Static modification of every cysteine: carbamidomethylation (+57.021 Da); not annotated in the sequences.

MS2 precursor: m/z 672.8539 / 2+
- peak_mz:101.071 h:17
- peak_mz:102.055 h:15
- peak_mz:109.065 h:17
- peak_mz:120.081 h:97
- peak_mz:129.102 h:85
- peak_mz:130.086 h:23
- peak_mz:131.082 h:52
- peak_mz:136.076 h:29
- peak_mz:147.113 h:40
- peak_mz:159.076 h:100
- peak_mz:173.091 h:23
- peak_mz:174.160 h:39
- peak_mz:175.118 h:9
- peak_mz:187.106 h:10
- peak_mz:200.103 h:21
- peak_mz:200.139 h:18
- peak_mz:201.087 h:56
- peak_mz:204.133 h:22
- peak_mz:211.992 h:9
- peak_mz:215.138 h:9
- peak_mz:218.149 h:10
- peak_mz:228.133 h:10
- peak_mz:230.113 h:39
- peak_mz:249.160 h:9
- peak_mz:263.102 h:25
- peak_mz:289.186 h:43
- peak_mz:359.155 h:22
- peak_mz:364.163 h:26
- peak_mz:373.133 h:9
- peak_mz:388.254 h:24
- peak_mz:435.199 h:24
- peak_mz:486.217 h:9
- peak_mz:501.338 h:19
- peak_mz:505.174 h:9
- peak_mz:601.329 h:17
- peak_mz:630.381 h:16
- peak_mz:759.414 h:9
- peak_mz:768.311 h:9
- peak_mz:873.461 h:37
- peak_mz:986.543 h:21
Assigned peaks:
immonium E: 102.055
y1-H2O+: 129.102
y1-NH3+: 130.086
a2+: 131.082
y1+: 147.113
b2+: 159.076
internal AE-CO: 173.091
y2-H2O+: 200.139
internal AE: 201.087
y2+: 218.149
internal LN: 228.133
b3+: 230.113
y3+: 289.186
b4+: 359.155
internal NEE: 373.133
y4+: 388.254
internal ELNE: 486.217
y5+: 501.338
y6+: 630.381
y8+: 873.461
y9+: 986.543
Sequences that fit:
- SAAELNEELVAAK: 99%
Elemental formula: C57H97N15O22; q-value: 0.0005; Measured neutral mass: 1343.693 Da; Order not fixed by the main ion series: S1-A2, N6-E7

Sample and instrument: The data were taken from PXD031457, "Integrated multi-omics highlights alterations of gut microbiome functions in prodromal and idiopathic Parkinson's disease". Proteins were proteolysed with trypsin. Analysis was carried out on Q Exactive HF.